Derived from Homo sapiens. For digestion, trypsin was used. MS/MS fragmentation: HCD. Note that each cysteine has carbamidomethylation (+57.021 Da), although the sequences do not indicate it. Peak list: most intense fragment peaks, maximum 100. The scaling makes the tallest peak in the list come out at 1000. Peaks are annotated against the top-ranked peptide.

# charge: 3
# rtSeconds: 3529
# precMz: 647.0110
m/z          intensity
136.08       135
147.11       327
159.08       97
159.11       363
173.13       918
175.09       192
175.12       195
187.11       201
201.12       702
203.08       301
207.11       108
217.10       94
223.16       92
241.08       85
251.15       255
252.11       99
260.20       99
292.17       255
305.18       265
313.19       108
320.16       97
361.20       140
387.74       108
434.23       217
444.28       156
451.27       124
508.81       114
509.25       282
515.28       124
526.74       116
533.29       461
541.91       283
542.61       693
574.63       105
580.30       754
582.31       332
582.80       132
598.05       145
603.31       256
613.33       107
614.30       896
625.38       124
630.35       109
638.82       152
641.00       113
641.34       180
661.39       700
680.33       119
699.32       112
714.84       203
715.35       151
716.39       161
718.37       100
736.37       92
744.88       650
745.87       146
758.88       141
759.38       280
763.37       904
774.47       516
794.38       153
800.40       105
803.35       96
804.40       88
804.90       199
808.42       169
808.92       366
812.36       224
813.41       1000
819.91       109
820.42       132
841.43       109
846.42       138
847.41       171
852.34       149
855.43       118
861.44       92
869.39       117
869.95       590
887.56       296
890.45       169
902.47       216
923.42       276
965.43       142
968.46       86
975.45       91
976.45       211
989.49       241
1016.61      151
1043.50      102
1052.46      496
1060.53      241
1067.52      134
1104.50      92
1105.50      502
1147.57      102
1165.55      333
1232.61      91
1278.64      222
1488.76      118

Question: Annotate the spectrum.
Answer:
147.11 → y1 +K
305.18 → y3 +GT
434.23 → y4 +E
533.29 → y5 +V
661.39 → y6 +K
774.47 → y7 +I
387.74 → y7 2+
887.56 → y8 +L
444.28 → y8 2+
508.81 → y9 2+ +E
630.35 → y11 2+ +NE
1488.76 → y13 +ND
744.88 → y13 2+
813.41 → y14 2+ +H
542.61 → y14 3+
869.95 → y15 2+ +I
580.30 → y15 3+
613.33 → y16 3+ +V
201.12 → b2 +TV
451.27 → b4 +IH
680.33 → b6 +ND
794.38 → b7 +N
923.42 → b8 +E
1052.46 → b9 +E
526.74 → b9 2+
1165.55 → b10 +L
1278.64 → b11 +I
515.28 → y5-H2O
736.37 → y13-NH3 2+
804.40 → y14-H2O 2+
804.90 → y14-NH3 2+
861.44 → y15-NH3 2+
808.92 → b14-H2O 2+
173.13 → a2
641.00 → parent-H2O 3+
641.34 → parent-NH3 3+
159.08 → internal GT
223.16 → internal IH-CO
251.15 → internal IH
252.11 → internal HN

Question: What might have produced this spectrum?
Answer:
1. TVIHNDNEELIKVEGTK [0.99]